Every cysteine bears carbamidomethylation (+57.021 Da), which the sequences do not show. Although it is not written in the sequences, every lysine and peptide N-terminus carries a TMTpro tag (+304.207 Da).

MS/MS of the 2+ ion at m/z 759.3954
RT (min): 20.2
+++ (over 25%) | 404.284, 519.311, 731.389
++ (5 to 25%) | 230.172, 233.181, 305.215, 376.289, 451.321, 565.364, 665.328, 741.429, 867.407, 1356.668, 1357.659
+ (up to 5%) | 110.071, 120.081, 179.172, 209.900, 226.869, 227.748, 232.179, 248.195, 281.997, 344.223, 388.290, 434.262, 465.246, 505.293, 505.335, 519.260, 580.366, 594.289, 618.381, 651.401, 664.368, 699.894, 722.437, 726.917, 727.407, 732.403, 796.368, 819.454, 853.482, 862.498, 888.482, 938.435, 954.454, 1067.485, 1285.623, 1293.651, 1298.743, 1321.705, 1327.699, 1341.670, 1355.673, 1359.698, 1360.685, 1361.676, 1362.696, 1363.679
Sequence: CEAMAAEK
Est. probability: 90%
Alternative assignments: none
Modifications: only the fixed ones
Theoretical neutral mass: 1516.7875 Da
Share of listed intensity explained: 14%
Bond coverage: 7 of 7
Organism: Homo sapiens
What each peak is: 305.215 (tag ion); 451.321 (y1); 465.246 (b1); 580.366 (y2); 594.289 (b2); 651.401 (y3); 665.328 (b3); 722.437 (y4); 796.368 (b4); 853.482 (y5); 867.407 (b5); 938.435 (b6); 1067.485 (b7)

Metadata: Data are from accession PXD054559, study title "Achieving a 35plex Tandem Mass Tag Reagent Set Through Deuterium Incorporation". The analysed material came from Homo sapiens. The sample: material: cells. The enzyme used for digestion was trypsin. Fragmentation was carried out by HCD.